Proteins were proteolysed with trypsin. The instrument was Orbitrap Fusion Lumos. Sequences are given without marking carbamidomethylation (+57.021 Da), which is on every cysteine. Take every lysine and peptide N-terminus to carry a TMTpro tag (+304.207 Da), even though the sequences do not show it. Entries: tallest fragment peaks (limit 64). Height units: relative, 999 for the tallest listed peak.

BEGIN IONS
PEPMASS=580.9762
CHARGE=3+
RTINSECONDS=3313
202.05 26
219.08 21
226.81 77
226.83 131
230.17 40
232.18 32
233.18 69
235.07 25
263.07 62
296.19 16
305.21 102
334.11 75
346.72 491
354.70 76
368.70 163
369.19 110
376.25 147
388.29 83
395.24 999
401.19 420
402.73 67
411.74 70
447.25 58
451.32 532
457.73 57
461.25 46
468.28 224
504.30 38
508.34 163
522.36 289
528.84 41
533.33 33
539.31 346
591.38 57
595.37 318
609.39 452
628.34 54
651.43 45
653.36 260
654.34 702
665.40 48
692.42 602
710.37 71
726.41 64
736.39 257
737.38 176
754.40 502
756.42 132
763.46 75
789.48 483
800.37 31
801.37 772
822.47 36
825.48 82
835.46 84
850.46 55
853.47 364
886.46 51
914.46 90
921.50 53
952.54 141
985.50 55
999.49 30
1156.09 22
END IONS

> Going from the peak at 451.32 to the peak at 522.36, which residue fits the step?
The separation is 71.04, consistent with alanine (A) at residue mass 71.04.

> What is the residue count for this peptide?
10 residues.

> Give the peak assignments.
451.32 y1
522.36 y2
609.39 y3
756.42 y4
468.28 b1
539.31 b2
654.34 b3
801.37 b4
914.46 b5
985.50 b6
591.38 y3-H2O
296.19 y3-H2O^2
763.46 y5-CH4SO
737.38 b4-CH4SO
850.46 b5-CH4SO
921.50 b6-CH4SO
886.46 a5
334.11 int ADM[Oxidation]
305.21 whole tag

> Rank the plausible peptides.
YADM[Oxidation]LAM[Oxidation]SAK (99%)
Further peaks fit a co-eluting peptide: AYNTVVPPSGK (3+, m/z 581.01): y2 508.34, y3 595.37, b3 653.36, y4 692.42, b4 754.40, y5 789.48, b5 853.47, b6 952.54